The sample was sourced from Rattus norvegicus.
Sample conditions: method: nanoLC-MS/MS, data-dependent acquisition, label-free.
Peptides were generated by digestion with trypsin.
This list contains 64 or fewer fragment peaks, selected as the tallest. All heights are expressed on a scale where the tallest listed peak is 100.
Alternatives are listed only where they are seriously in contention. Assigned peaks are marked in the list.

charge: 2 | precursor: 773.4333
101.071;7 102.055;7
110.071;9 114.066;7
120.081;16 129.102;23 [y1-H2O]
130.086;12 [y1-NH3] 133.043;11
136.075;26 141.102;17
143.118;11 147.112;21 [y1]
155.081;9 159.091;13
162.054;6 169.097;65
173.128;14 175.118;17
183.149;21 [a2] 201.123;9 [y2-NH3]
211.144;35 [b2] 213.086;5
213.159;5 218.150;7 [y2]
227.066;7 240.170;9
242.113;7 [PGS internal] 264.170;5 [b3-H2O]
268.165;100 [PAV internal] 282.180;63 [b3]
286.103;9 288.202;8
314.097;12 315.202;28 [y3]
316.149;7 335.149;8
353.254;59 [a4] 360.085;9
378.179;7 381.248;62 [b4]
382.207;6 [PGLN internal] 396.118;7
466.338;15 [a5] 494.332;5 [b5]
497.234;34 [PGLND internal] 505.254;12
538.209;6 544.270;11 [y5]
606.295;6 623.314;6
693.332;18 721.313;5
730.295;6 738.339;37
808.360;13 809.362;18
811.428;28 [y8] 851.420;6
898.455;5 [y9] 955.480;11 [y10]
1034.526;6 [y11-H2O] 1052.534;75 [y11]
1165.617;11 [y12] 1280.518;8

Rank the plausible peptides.
LPAVLPGSPGLNDPAK
Reliability: secure, 99%

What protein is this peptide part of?
Vomeromodulin (Bpifb9, Q63751), residues 40 to 55 (shared; other genes: 2).